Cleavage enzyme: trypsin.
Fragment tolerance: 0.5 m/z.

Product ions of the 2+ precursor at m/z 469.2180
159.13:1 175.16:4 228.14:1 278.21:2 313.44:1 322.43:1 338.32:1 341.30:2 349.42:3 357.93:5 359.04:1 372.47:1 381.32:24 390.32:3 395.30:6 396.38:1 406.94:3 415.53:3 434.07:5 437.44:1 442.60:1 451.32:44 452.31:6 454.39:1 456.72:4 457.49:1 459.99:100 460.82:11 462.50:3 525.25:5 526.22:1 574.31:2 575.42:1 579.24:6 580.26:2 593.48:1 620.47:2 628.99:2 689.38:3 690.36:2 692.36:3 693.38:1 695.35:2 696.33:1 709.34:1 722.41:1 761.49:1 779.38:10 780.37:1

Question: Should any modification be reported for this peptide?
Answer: No reportable modification.

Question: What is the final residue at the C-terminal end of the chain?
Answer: Lysine (K).

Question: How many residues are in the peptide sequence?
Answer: The peptide is 9 residues long.

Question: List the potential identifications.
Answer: ASSIDGEMK
Estimated confidence: secure, 99%

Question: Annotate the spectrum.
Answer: prec-18(2+) (459.99), y7-18(2+) (381.32), y7 (779.38), y5 (579.24), y6 (692.36), b4-18 (341.30), y5 isotope (580.26), y7 isotope (780.37), y6 isotope (693.38)

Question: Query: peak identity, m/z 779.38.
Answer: Peak m/z 779.38 -> y7: the last 7 residues (SIDGEMK), charge 1+.

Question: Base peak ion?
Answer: The ion observed at m/z 459.99 is prec-18(2+). It represents the whole peptide after loss of water.

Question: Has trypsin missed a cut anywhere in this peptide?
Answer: None.